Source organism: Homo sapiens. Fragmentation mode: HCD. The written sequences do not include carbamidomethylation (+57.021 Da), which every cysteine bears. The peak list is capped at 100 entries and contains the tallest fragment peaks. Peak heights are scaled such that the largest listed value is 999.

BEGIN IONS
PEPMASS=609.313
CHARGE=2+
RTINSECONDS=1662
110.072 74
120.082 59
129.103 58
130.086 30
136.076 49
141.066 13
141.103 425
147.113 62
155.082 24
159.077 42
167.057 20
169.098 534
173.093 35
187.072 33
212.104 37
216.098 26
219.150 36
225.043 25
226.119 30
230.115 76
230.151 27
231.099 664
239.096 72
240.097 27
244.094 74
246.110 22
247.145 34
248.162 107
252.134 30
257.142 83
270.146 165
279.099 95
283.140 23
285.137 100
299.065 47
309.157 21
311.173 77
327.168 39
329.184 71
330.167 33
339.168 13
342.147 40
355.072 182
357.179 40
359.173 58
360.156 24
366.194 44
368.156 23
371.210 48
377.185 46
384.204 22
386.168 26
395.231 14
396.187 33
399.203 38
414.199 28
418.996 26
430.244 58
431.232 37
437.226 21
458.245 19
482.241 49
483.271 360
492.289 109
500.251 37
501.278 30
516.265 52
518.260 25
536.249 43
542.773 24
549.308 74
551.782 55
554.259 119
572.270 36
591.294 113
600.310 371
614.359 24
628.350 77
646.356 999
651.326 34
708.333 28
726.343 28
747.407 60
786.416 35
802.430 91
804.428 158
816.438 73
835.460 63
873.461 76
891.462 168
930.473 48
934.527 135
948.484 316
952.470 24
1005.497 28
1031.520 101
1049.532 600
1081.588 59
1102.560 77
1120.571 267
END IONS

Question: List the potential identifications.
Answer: PATGSGTPGPFTK
Conf.: secure, 99%

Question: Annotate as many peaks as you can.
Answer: y6 (646.356) | y11 (1049.532) | b2 (169.098) | a2 (141.103) | p-18(2+) (600.310) | y10 (948.484) | y12 (1120.571) | y9 (891.462) | b3 (270.146) | y8 (804.428) | b7-18 (554.259) | y4 (492.289) | y2 (248.162) | y11-18 (1031.520) | y6-18 (628.350) | y12-18 (1102.560) | internal ATG (230.115) | y5 (549.308) | y1 (147.113) | y7 (747.407) | imm(F) (120.082) | y1-18 (129.103) | y12-18(2+) (551.782) | y11-18(2+) (516.265) | y10-18 (930.473) | internal TG (159.077) | b4 (327.168) | internal PGPF (399.203) | internal PGPFT (500.251) | internal ATG-18 (212.104) | b7 (572.270) | internal AT (173.093) | y8-18 (786.416) | b5-18 (396.187) | y1-17 (130.086) | b3-18 (252.134) | b9-18 (708.333) | b5 (414.199) | b9 (726.343) | y2-18 (230.151) | internal PG (155.082) | internal TGS (246.110) | y9-18(2+) (437.226) | b4-18 (309.157) | y3 (395.231) | internal TG-18 (141.066)

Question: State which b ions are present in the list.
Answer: b2, b3, b4, b5, b7 and b9.